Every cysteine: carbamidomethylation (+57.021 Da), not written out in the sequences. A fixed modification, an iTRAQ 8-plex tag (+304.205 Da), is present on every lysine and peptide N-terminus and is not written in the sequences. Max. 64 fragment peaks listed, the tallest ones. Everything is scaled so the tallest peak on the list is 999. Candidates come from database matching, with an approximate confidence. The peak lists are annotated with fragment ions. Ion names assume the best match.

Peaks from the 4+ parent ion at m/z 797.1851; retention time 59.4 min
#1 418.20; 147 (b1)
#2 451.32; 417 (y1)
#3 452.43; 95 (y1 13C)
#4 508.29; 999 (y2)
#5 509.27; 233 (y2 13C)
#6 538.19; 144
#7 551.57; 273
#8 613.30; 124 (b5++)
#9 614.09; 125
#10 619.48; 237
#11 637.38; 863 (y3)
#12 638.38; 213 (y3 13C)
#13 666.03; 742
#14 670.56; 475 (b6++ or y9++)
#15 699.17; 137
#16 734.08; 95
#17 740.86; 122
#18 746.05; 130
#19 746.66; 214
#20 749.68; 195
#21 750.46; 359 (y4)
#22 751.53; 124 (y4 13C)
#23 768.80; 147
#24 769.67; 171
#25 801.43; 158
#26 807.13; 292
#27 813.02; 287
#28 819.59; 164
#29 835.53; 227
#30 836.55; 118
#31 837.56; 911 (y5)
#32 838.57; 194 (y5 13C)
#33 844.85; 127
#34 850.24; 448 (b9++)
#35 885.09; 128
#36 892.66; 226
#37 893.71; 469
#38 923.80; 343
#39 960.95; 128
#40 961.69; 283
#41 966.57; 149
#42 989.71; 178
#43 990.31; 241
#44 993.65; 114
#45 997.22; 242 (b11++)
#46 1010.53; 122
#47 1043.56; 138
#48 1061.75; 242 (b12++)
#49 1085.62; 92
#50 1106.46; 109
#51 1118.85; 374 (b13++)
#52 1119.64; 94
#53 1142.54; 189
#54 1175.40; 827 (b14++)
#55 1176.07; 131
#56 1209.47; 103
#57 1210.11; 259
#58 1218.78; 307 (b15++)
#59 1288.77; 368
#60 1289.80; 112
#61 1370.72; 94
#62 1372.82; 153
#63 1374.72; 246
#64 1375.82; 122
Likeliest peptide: IFKVENPFDFM(ox)ENISLEGK
Certainty: confident, 99%
Close rivals: none found
Molecular formula: C125[13C]21H229N32[15N]3O41S | Calculated monoisotopic mass: 3184.7247 Da | Precursor error: -4.2 ppm | Share of listed intensity explained: 47% | Bonds covered: 11 of 18 | Measured neutral mass: 3184.711 Da

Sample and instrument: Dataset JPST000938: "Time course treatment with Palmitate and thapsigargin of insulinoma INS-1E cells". The sample material stems from Rattus rattus. The sample: material: INS-1E insulinoma cells; strain: INS-1E. Enzyme used for proteolysis: trypsin. The instrument in this experiment was LTQ Orbitrap Velos; ions were fragmented by CID. Fragment m/z values are accurate only to about 0.5.